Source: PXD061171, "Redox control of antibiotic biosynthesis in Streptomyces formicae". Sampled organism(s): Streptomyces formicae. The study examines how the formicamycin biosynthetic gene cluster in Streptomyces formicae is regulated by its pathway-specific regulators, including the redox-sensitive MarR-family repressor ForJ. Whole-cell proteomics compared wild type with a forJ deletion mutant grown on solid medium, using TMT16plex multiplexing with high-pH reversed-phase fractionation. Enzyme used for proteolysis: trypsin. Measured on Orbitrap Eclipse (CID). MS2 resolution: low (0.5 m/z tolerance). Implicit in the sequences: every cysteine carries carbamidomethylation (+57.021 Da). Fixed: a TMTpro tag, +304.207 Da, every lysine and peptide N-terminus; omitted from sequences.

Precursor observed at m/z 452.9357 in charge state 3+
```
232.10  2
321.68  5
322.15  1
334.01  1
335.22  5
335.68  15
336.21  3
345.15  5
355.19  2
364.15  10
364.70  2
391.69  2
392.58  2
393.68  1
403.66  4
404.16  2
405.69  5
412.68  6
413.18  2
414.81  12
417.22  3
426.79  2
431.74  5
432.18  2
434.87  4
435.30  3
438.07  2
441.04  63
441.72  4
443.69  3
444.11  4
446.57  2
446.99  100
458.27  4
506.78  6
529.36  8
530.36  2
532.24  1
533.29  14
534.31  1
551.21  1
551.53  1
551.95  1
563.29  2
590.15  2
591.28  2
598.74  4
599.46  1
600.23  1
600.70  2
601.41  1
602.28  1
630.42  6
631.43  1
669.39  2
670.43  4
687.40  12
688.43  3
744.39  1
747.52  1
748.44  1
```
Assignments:
m/z 232.10: y2
m/z 345.15: y3
m/z 364.15: b4++
m/z 412.68: y8++
m/z 414.81: b5++
m/z 441.04: b6-H2O++
m/z 446.99: p-H2O+++
m/z 458.27: y4
m/z 506.78: b7++
m/z 529.36: y5
m/z 530.36: y5 13C
m/z 533.29: b2
m/z 534.31: b2 13C
m/z 563.29: b8++
m/z 630.42: y6
m/z 631.43: y6 13C
m/z 669.39: y7-H2O
m/z 670.43: b3
m/z 687.40: y7
m/z 688.43: y7 13C
Putative IDs:
1. IDHGTALIGR (80%)
2. LDHGTALIGR (20%)